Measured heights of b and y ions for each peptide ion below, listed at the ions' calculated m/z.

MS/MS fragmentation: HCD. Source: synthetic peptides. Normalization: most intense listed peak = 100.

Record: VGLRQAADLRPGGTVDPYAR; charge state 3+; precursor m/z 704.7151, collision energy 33
157.097 : 1 b2; 175.119 : 10 y1;
246.156 : 1 y2; 406.225 : 1 b8^2+;
426.282 : 3 b4; 506.272 : 100 y4;
516.759 : 3 y10^2+; 540.817 : 7 b10^2+;
554.341 : 1 b5; 594.810 : 1 y11^2+;
621.299 : 1 y5; 625.378 : 1 b6;
651.352 : 71 y12^2+; 696.415 : 1 b7;
696.889 : 1 b14^2+; 708.865 : 1 y13^2+;
720.367 : 1 y6; 744.384 : 1 y14^2+;
746.423 : 1 b15^2+; 779.902 : 2 y15^2+;
803.937 : 84 b16^2+; 811.442 : 58 b8;
821.415 : 1 y7; 843.932 : 2 y16^2+;
852.463 : 1 b17^2+; 878.437 : 1 y8;
924.526 : 1 b9; 933.995 : 1 b18^2+;
935.458 : 2 y9; 969.513 : 2 b19^2+;
978.524 : 1 y18^2+; 1032.511 : 8 y10

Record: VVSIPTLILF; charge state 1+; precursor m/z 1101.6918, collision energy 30
166.086 : 2 y1; 199.144 : 54 b2;
279.170 : 24 y2; 286.176 : 86 b3;
392.254 : 4 y3; 399.260 : 19 b4;
505.338 : 4 y4; 597.361 : 27 b6;
703.439 : 100 y6; 710.445 : 31 b7;
816.523 : 8 y7; 823.529 : 11 b8

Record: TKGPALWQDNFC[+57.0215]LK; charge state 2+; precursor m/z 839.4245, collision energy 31
147.113 : 32 y1; 230.150 : 44 b2;
260.197 : 21 y2; 287.171 : 16 b3;
420.228 : 29 y3; 455.261 : 9 b5;
567.296 : 15 y4; 568.345 : 15 b6;
681.339 : 32 y5; 696.342 : 27 y11^2+;
724.853 : 44 y12^2+; 754.425 : 15 b7;
788.901 : 28 y13^2+; 796.366 : 29 y6;
924.424 : 56 y7; 997.510 : 10 b9;
1110.504 : 100 y8; 1223.588 : 37 y9;
1258.621 : 10 b11; 1294.625 : 15 y10;
1391.678 : 25 y11; 1448.699 : 73 y12

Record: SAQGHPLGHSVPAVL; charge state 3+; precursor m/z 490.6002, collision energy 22
132.102 : 38 y1; 159.076 : 1 b2;
231.170 : 5 y2; 399.260 : 2 y4;
443.220 : 1 b9^2+; 481.215 : 3 b5;
486.736 : 5 b10^2+; 536.270 : 21 b11^2+;
584.797 : 7 b12^2+; 592.333 : 1 y12^2+;
620.315 : 100 b13^2+; 656.362 : 14 y13^2+;
669.849 : 56 b14^2+; 691.352 : 1 b7;
885.433 : 1 b9; 972.465 : 1 b10;
1071.533 : 16 b11; 1239.623 : 1 b13

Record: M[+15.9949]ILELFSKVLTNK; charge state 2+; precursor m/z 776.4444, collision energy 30
147.113 : 16 y1; 261.127 : 100 b2;
261.156 : 33 y2; 362.203 : 33 y3;
374.211 : 75 b3; 475.287 : 29 y4;
503.253 : 46 b4; 525.321 : 8 y9^2+;
574.356 : 22 y5; 589.843 : 6 y10^2+;
616.337 : 17 b5; 646.385 : 42 y11^2+;
702.451 : 12 y6; 702.927 : 6 y12^2+;
763.406 : 6 b6; 789.483 : 43 y7;
850.438 : 2 b7; 936.551 : 69 y8;
978.533 : 2 b8; 1049.635 : 50 y9;
1077.601 : 8 b9; 1178.678 : 63 y10;
1190.685 : 11 b10; 1291.762 : 66 y11;
1404.846 : 3 y12; 1405.776 : 5 b12

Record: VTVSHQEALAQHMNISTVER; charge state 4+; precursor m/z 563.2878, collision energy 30
175.119 : 12 y1; 201.123 : 26 b2;
403.230 : 4 y3; 504.278 : 14 y4;
543.772 : 19 y9^2+; 591.310 : 22 y5;
621.976 : 35 y16^3+; 643.320 : 15 y11^2+;
650.987 : 39 y17^3+; 651.333 : 26 b12^2+;
684.009 : 60 y18^3+; 699.862 : 11 y12^2+;
704.394 : 9 y6; 717.692 : 100 y19^3+;
735.380 : 11 y13^2+; 773.875 : 4 b14^2+;
781.384 : 3 b7; 799.901 : 15 y14^2+;
818.437 : 32 y7; 863.931 : 28 y15^2+;
932.460 : 7 y16^2+; 949.477 : 26 y8;
975.976 : 15 y17^2+; 1086.536 : 12 y9

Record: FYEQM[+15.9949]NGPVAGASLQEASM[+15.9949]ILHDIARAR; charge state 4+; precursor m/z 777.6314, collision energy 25
175.119 : 13 y1; 311.139 : 16 b2;
440.182 : 13 b3; 542.951 : 6 y14^3+;
580.646 : 6 y15^3+; 633.335 : 7 y17^3+;
649.854 : 12 y11^2+; 652.342 : 17 y18^3+;
676.021 : 11 y19^3+; 685.372 : 26 y12^2+;
741.395 : 24 y21^3+; 749.893 : 49 y13^2+;
760.402 : 24 y22^3+; 798.417 : 9 y23^3+;
813.923 : 87 y14^2+; 838.464 : 8 y7;
847.428 : 8 y24^3+; 870.465 : 37 y15^2+;
886.340 : 22 b7; 913.981 : 45 y16^2+;
949.499 : 28 y17^2+; 978.010 : 100 y18^2+;
1013.529 : 58 y19^2+; 1063.063 : 13 y20^2+

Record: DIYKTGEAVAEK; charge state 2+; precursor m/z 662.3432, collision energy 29
147.113 : 35 y1; 229.118 : 32 b2;
276.155 : 17 y2; 347.193 : 27 y3;
392.182 : 12 b3; 446.261 : 7 y4;
466.756 : 28 y9^2+; 489.251 : 3 b9^2+;
517.298 : 10 y5; 520.277 : 5 b4;
524.769 : 3 b10^2+; 548.288 : 75 y10^2+;
604.830 : 23 y11^2+; 621.324 : 14 b5;
646.341 : 4 y6; 703.362 : 39 y7;
804.410 : 100 y8; 807.388 : 5 b7;
878.425 : 10 b8; 932.505 : 42 y9;
977.494 : 10 b9; 1048.531 : 8 b10;
1095.568 : 26 y10; 1177.573 : 6 b11